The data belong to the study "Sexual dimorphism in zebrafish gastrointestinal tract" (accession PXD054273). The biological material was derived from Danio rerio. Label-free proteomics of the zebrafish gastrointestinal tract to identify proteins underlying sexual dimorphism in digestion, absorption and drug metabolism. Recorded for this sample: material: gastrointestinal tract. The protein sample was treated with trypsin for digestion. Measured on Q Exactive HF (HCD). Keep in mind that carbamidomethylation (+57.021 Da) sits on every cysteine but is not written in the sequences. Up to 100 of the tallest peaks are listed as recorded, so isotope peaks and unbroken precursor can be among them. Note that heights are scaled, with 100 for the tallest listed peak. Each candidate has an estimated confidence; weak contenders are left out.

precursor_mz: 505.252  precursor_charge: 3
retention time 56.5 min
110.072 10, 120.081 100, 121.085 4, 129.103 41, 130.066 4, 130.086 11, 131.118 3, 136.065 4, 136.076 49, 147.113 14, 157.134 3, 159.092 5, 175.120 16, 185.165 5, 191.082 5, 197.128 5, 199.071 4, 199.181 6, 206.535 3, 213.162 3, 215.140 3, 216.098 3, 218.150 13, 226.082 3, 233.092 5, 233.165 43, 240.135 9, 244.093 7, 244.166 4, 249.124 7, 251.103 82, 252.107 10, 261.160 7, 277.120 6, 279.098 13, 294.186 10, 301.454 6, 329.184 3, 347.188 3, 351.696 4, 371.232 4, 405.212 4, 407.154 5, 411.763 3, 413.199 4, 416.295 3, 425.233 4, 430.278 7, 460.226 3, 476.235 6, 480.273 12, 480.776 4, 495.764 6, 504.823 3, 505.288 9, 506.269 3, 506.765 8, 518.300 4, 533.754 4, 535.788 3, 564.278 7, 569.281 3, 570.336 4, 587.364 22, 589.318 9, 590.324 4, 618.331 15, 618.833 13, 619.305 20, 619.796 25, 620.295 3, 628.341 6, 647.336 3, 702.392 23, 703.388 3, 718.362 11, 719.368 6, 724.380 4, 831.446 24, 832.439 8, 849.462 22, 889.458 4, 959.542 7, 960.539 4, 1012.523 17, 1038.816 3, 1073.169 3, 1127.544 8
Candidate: DYFEKLELEEAK
Probability: 0.99
Alternative assignments: none close
Elemental formula: C69H104N14O24
Calculated mass: 1512.7348 Da
Cleavages seen: 9 of 11
Protein: cAMP-dependent protein kinase type I-alpha regulatory subunit (prkar1aa, Q5I0F6)
Location: 51-62
Peak assignments:
m/z 120.081: imm F
m/z 251.103: a2
m/z 136.076: imm Y
m/z 129.103: y1-18
m/z 831.446: y7
m/z 618.331: y10(2+)
m/z 147.113: y1
m/z 279.098: b2
m/z 618.833: y10(2+) 13C
m/z 218.150: y2
m/z 480.273: y8(2+)
m/z 130.086: y1-17
m/z 718.362: y6
m/z 252.107: a2 13C
m/z 589.318: y5
m/z 959.542: y8
m/z 249.124: int. FE-28
m/z 476.235: y4
m/z 277.120: int. FE
m/z 719.368: y6 13C
m/z 480.776: y8(2+) 13C
m/z 121.085: imm F 13C
m/z 405.212: int. FEK
m/z 590.324: y5 13C
m/z 371.232: int. EKL
m/z 960.539: y8 13C
m/z 518.300: int. FEKL
m/z 535.788: y9-18(2+)
m/z 329.184: y3-18
m/z 347.188: y3